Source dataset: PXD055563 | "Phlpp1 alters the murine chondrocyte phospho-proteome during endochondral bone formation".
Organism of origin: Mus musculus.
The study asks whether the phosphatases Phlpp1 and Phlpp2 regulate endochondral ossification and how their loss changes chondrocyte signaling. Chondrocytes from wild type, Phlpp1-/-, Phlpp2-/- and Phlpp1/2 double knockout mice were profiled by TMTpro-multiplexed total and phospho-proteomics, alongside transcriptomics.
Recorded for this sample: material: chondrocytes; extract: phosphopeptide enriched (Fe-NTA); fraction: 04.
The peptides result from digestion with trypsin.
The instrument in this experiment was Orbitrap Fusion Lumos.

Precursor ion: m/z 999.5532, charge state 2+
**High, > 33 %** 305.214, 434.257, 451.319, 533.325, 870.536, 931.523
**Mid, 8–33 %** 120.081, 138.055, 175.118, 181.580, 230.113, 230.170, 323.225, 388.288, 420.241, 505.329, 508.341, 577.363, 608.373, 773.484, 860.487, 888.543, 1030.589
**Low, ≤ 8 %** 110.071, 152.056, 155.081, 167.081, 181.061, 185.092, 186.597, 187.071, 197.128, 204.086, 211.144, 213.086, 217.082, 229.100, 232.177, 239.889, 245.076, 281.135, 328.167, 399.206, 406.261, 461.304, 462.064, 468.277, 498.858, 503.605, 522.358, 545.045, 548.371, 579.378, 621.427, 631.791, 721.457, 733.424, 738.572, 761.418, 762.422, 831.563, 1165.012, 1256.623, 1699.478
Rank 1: (tmtpro)-EVPMVAVPPVGS(ph)K(tmtpro) - firm, 99%
Chemical formula: C75[13C]14H151N16[15N]4O26PS
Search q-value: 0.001
Protein: Ribosome-binding protein 1 (Rrbp1, Q99PL5)
Residues: 176-188
Organism: Mus musculus
Neutral mass: 1997.092 Da
Stretches of unproven order: P3-M4, P8-S12
Ions assigned: VP internal = 197.13; PM internal = 229.10; whole tag = 305.21; VPM internal = 328.17; PMVA internal = 399.21; a1+ = 406.26; b1+ = 434.26; y1+ = 451.32; a2+ = 505.33; b2+ = 533.33; y3-H3PO4+ = 577.36; a4+ = 733.42; b4+ = 761.42; y5-H3PO4+ = 773.48; b5+ = 860.49; y6-H3PO4+ = 870.54; b6+ = 931.52; b7+ = 1030.59